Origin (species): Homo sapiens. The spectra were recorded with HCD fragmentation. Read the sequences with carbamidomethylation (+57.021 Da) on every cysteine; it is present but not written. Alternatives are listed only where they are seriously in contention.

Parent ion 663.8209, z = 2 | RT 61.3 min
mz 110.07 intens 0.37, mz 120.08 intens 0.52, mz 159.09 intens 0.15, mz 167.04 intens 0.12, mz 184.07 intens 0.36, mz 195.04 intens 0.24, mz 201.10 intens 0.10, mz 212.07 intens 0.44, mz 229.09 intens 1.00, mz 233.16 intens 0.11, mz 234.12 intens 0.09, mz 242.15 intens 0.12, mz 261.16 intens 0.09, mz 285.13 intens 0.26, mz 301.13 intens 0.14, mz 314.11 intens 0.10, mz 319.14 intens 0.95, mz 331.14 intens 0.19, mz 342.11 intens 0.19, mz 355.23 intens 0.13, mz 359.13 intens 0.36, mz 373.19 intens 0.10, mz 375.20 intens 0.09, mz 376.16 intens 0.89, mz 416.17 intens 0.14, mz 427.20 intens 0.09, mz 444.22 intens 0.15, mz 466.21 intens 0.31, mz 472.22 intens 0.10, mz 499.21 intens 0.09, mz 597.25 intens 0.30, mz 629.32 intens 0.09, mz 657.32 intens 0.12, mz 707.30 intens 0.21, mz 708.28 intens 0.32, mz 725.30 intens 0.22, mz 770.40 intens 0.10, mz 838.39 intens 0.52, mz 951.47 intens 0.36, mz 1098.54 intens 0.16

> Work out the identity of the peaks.
H immonium 110.07 | F immonium 120.08 | a2 201.10 | b2-NH3 212.07 | b2 229.09 | int. FL-CO 233.16 | int. IQ 242.15 | int. FL 261.16 | int. FH 285.13 | y2-H2O 301.13 | y2 319.14 | int. LIQ 355.23 | b3-NH3 359.13 | int. IQM 373.19 | int. NFL 375.20 | b3 376.16 | int. MFH 416.17 | y3 466.21 | b4-NH3 472.22 | y4 597.25 | y5-NH3 708.28 | y5 725.30 | y6 838.39 | y7 951.47 | y8 1098.54

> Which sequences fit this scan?
#1 NNFLIQMFHY: 0.99

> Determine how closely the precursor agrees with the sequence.
m/z calculated: 663.8186. Resulting error: +3.4 ppm.